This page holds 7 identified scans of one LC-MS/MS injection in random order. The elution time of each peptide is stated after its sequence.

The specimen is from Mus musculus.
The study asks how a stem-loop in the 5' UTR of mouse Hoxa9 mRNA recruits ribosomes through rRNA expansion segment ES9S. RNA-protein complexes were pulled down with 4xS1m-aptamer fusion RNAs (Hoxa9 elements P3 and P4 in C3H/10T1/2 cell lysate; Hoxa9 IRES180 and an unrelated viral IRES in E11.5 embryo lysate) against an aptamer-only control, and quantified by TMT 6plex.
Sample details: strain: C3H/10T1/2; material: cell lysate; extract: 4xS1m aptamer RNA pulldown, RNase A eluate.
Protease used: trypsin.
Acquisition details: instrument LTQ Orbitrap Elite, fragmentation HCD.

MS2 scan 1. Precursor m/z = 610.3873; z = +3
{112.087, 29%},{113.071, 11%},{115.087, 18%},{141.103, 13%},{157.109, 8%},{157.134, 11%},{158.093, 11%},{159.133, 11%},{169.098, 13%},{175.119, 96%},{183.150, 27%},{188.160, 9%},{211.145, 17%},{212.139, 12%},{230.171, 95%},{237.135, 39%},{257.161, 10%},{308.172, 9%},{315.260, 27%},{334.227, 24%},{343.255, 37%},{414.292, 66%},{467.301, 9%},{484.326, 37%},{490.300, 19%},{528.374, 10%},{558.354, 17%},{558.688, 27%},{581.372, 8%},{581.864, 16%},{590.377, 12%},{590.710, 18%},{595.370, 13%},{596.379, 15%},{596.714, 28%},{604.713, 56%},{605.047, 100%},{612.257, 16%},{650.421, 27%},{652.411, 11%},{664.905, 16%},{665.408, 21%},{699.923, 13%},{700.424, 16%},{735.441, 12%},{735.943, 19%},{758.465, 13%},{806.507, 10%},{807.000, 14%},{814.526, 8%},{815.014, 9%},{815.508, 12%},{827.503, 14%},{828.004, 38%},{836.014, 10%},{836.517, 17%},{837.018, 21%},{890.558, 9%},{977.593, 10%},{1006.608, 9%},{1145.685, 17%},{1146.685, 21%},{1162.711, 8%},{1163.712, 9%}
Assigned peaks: 112.087 -> R-NH3 immonium, 141.103 -> int. AP-CO, 157.109 -> y1-H2O, 158.093 -> y1-NH3, 169.098 -> int. AP, 175.119 -> y1, 183.150 -> int. PI-CO, 211.145 -> int. PI, 230.171 -> tag ion, 257.161 -> y2-NH3, 315.260 -> a1, 334.227 -> b4 2+, 343.255 -> b1, 414.292 -> b2, 467.301 -> y4-NH3, 484.326 -> y4, 490.300 -> b8 2+, 581.864 -> y11 2+, 595.370 -> b10 2+, 604.713 -> precursor-NH3 3+, 605.047 -> precursor-NH3 3+ 13C, 650.421 -> b4-NH3, 664.905 -> b11-NH3 2+, 665.408 -> b11-NH3 2+ 13C, 699.923 -> y13-NH3 2+, 700.424 -> y13-NH3 2+ 13C, 735.441 -> y14-NH3 2+, 735.943 -> y14-NH3 2+ 13C, 890.558 -> y8-NH3, 977.593 -> y9-NH3, 1145.685 -> y11-NH3, 1146.685 -> y11-NH3 13C, 1162.711 -> y11, 1163.712 -> y11 13C
Candidates: {"[+229.1629]-IAPRPASGPIRPIVR": "confident"}
RT: 130.4 min

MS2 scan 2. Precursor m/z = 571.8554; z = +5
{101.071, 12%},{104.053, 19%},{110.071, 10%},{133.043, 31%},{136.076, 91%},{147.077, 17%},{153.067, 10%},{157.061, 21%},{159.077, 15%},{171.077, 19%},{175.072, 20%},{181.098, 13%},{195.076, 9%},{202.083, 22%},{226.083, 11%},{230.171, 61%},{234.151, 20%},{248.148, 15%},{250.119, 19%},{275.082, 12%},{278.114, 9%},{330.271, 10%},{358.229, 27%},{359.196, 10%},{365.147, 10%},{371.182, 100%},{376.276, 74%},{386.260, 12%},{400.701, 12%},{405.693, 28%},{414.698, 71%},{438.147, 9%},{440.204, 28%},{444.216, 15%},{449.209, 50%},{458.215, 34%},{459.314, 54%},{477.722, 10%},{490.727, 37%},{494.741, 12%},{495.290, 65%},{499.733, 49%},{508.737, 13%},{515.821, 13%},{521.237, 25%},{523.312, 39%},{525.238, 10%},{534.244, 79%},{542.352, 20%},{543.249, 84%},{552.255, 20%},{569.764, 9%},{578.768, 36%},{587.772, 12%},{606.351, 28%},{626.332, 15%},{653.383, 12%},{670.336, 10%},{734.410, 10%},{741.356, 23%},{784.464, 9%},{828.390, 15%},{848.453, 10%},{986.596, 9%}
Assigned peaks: 101.071 -> Q immonium, 104.053 -> M immonium, 110.071 -> H immonium, 133.043 -> C(cam) immonium, 136.076 -> Y immonium, 147.077 -> int. SS-CO, 157.061 -> int. SS-H2O, 159.077 -> int. SA, 175.072 -> int. SS, 202.083 -> int. SN, 230.171 -> tag ion, 248.148 -> b2 2+, 250.119 -> int. NY-CO, 275.082 -> int. C[+57.0215]N, 278.114 -> int. NY, 358.229 -> b1, 365.147 -> int. SNY, 371.182 -> b4 2+, 376.276 -> y1, 405.693 -> b5-H2O 2+, 414.698 -> b5 2+, 438.147 -> int. NYC[+57.0215], 449.209 -> b6-H2O 2+, 458.215 -> b6 2+, 459.314 -> y2-CH4SO, 495.290 -> b2, 499.733 -> b7-H2O 2+, 508.737 -> b7 2+, 523.312 -> y2, 543.249 -> b8-H2O 2+, 552.255 -> b8 2+, 578.768 -> b9-H2O 2+, 587.772 -> b9 2+, 606.351 -> y3-CH4SO, 626.332 -> b3, 734.410 -> y4-CH4SO, 741.356 -> b4, 828.390 -> b5, 848.453 -> y5-CH4SO
Candidates: {"[+229.1629]-QHMDSSTSAASSSNYC[+57.0215]NQM[+15.9949]M[+15.9949]K[+229.1629]": "confident"}
RT: 113.4 min

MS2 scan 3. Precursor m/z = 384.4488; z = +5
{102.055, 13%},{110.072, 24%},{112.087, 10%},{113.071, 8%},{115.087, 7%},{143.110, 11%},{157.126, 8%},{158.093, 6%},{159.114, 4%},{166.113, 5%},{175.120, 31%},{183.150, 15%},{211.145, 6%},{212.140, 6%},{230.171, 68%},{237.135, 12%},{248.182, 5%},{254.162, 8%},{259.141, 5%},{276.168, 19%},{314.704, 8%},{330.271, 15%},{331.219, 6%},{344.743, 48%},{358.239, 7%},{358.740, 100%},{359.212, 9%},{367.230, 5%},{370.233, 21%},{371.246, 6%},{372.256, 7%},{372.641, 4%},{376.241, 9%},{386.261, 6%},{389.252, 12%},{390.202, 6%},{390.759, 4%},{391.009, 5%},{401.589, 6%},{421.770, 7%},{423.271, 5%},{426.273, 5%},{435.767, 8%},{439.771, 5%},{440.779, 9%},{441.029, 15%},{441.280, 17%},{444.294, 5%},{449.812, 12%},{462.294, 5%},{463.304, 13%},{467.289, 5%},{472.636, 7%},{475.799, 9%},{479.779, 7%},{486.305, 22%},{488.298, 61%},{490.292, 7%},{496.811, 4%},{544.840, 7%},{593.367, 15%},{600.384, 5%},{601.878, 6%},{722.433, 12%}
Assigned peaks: 102.055 -> E immonium, 112.087 -> R-NH3 immonium, 158.093 -> y1-NH3, 175.120 -> y1, 183.150 -> int. PL-CO, 211.145 -> int. PL, 230.171 -> tag ion, 254.162 -> int. PR, 259.141 -> y2-NH3, 276.168 -> y2, 331.219 -> a1, 358.740 -> b2 2+, 359.212 -> b1, 370.233 -> y6 2+, 371.246 -> y3-H2O, 389.252 -> y3, 401.589 -> y10 3+, 426.273 -> b7 3+, 439.771 -> y7-NH3 2+, 486.305 -> y4, 488.298 -> y8-NH3 2+, 496.811 -> y8 2+, 544.840 -> y9-NH3 2+, 593.367 -> y10-NH3 2+, 601.878 -> y10 2+, 722.433 -> y6-NH3
Candidates: {"[+229.1629]-EK[+229.1629]PLPRPRPLTR": "confident"}
RT: 121.1 min

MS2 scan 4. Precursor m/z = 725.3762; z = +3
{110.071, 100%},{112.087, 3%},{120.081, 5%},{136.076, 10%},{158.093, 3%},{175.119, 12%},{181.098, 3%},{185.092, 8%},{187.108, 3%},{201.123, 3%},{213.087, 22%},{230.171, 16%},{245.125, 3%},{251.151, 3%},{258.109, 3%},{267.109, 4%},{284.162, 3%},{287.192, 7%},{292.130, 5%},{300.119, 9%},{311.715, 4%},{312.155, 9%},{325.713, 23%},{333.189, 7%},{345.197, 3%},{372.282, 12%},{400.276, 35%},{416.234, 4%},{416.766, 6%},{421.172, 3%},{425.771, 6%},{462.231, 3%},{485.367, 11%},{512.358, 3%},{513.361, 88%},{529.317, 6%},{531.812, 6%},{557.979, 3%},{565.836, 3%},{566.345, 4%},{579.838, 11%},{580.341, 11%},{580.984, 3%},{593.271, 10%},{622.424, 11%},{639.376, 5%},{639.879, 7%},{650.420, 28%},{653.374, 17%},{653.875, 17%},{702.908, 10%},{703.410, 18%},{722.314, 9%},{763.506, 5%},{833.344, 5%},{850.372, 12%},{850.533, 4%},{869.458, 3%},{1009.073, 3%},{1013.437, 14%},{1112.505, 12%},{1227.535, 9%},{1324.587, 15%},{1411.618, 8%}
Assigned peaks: 110.071 -> H immonium, 112.087 -> R-NH3 immonium, 136.076 -> Y immonium, 158.093 -> y1-NH3, 175.119 -> y1, 185.092 -> int. SP, 201.123 -> int. LS, 213.087 -> int. PD, 230.171 -> tag ion, 245.125 -> y2-NH3, 251.151 -> int. LH, 258.109 -> int. QE, 287.192 -> b1, 292.130 -> int. YQ, 300.119 -> int. SPD, 312.155 -> int. PDV, 325.713 -> b4 2+, 333.189 -> y3, 372.282 -> a2, 400.276 -> b2, 416.766 -> b6-H2O 2+, 421.172 -> int. YQE, 425.771 -> b6 2+, 462.231 -> y4, 485.367 -> a3, 513.361 -> b3, 531.812 -> b8 2+, 593.271 -> y5, 622.424 -> a4, 650.420 -> b4, 653.875 -> b10-H2O 2+, 722.314 -> y6, 763.506 -> b5, 833.344 -> y7-NH3, 850.372 -> y7, 850.533 -> b6, 1013.437 -> y8, 1112.505 -> y9, 1227.535 -> y10, 1324.587 -> y11, 1411.618 -> y12
Candidates: {"[+229.1629]-GILHLSPDVYQEMEASR": "confident"}
RT: 159.5 min

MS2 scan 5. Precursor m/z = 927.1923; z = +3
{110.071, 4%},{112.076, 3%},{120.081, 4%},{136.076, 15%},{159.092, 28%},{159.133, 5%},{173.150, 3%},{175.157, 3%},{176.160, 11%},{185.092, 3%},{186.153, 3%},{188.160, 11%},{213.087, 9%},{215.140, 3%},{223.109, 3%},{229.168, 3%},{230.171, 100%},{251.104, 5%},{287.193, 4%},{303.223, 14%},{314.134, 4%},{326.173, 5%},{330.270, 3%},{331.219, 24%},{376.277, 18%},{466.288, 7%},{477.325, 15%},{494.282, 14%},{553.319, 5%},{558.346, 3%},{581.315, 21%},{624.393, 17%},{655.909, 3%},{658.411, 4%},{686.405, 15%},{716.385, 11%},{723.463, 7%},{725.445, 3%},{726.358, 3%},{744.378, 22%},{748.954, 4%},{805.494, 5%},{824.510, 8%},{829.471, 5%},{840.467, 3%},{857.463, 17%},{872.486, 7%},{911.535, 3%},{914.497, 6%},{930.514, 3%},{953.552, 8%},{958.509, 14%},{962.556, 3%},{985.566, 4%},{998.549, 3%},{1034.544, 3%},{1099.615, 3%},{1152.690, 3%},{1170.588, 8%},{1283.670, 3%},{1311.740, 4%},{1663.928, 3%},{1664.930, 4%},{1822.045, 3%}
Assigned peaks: 120.081 -> F immonium, 136.076 -> Y immonium, 159.092 -> W immonium, 185.092 -> int. PD-CO, 213.087 -> int. PD, 215.140 -> int. LT, 223.109 -> int. YS-CO, 230.171 -> tag ion, 251.104 -> int. YS, 303.223 -> a1, 314.134 -> int. TPD, 326.173 -> int. PDL, 331.219 -> b1, 376.277 -> y1, 466.288 -> a2, 477.325 -> y2, 494.282 -> b2, 553.319 -> a3, 581.315 -> b3, 624.393 -> y3, 655.909 -> y7 2+, 716.385 -> a4, 723.463 -> y4, 744.378 -> b4, 748.954 -> y8 2+, 805.494 -> y9 2+, 824.510 -> y5, 829.471 -> a5, 857.463 -> b5, 911.535 -> y11 2+, 930.514 -> a6, 953.552 -> y6, 958.509 -> b6, 998.549 -> int. PDLWK[+229.1629]E, 1170.588 -> b8, 1283.670 -> b9, 1822.045 -> y11
Candidates: {"[+229.1629]-TYSYLTPDLWK[+229.1629]ETVFTK[+229.1629]": "confident"}
RT: 192.9 min

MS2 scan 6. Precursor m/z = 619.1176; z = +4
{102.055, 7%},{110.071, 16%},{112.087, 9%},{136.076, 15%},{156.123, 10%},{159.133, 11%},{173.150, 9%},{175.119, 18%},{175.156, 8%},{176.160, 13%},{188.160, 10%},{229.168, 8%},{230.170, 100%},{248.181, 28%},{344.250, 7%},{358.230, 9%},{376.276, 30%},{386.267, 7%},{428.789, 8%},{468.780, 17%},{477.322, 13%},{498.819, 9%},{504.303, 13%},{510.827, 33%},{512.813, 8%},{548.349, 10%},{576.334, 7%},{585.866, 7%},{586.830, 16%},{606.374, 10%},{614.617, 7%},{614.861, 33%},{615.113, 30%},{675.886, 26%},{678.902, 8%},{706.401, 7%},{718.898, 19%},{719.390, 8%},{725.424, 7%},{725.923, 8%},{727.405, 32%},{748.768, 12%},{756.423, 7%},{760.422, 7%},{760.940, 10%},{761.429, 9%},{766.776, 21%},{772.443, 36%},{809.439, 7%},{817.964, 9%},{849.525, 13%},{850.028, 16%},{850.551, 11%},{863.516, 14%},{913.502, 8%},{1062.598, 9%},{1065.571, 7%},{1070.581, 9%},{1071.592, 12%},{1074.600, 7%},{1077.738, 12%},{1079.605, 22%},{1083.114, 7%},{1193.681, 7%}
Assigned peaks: 102.055 -> E immonium, 112.087 -> R-NH3 immonium, 230.170 -> tag ion, 376.276 -> y1, 386.267 -> b1, 468.780 -> b6-NH3 2+, 477.322 -> y2, 504.303 -> b7-NH3 2+, 510.827 -> y5 2+, 512.813 -> b7 2+, 606.374 -> y3, 614.617 -> precursor-H2O 4+, 614.861 -> precursor-NH3 4+, 615.113 -> precursor-NH3 4+ 13C, 675.886 -> y8 2+, 718.898 -> b11-NH3 2+, 725.424 -> y9 2+, 725.923 -> y9 2+ 13C, 727.405 -> b11 2+, 760.940 -> y10 2+, 809.439 -> y11-NH3 2+, 817.964 -> y11 2+, 1193.681 -> b9-NH3
Candidates: {"[+229.1629]-RSRPLNAVSQDGK[+229.1629]ETK[+229.1629]": "confident"}
RT: 116.0 min

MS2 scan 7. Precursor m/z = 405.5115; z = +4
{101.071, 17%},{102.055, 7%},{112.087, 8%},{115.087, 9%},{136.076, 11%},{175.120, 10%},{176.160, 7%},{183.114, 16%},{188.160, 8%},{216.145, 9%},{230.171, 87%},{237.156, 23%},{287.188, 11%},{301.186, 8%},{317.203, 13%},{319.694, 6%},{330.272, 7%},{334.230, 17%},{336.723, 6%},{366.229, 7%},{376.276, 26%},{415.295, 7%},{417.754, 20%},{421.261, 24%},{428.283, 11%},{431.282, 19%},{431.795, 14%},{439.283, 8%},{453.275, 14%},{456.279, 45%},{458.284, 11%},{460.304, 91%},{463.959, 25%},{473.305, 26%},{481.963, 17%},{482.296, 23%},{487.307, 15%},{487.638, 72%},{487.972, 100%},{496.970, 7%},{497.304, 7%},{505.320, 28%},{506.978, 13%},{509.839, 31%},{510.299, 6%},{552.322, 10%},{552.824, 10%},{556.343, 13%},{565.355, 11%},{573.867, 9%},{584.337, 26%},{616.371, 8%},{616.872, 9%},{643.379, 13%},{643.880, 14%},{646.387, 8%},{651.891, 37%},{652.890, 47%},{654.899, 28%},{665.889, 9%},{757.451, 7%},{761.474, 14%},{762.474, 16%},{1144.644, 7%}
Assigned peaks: 101.071 -> Q immonium, 102.055 -> E immonium, 112.087 -> R-NH3 immonium, 230.171 -> tag ion, 237.156 -> b2 2+, 301.186 -> b3 2+, 317.203 -> b1, 376.276 -> y1, 431.795 -> y3 2+, 456.279 -> b2-NH3, 460.304 -> y4 2+, 473.305 -> b2, 487.307 -> y2-H2O, 505.320 -> y2, 509.839 -> y5 2+, 565.355 -> y6-NH3 2+, 573.867 -> y6 2+, 584.337 -> b3-NH3, 757.451 -> b5
Candidates: {"[+229.1629]-SRQVGK[+229.1629]EK[+229.1629]": "confident"}
RT: 109.3 min